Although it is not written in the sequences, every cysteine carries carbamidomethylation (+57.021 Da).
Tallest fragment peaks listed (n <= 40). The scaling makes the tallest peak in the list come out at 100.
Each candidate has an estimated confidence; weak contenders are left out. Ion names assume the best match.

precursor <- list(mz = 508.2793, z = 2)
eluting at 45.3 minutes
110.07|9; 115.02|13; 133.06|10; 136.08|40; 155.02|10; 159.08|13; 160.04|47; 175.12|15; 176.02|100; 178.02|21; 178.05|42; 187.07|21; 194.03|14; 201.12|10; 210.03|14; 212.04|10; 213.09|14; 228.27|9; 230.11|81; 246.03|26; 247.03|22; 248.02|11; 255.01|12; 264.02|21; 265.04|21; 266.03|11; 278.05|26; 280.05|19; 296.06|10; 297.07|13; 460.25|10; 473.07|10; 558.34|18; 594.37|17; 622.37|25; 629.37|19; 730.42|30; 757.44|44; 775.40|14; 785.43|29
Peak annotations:
y1	175.12
y5	558.34
y6	629.37
y7	730.42
b2	187.07
a2	159.08
Top candidate: GEVTAGINVR
Posterior probability: 90%
Mods: none; Elemental formula: C42H74N14O15; Precursor mass error: -1.7 ppm; Intensity explained: 13%; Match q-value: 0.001; Order not fixed by the main ion series: G1-E2, G6-V9

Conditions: Species: Temnothorax nylanderi. The digestion used trypsin. Peptides were fragmented with HCD and the spectra were recorded on Q Exactive HF.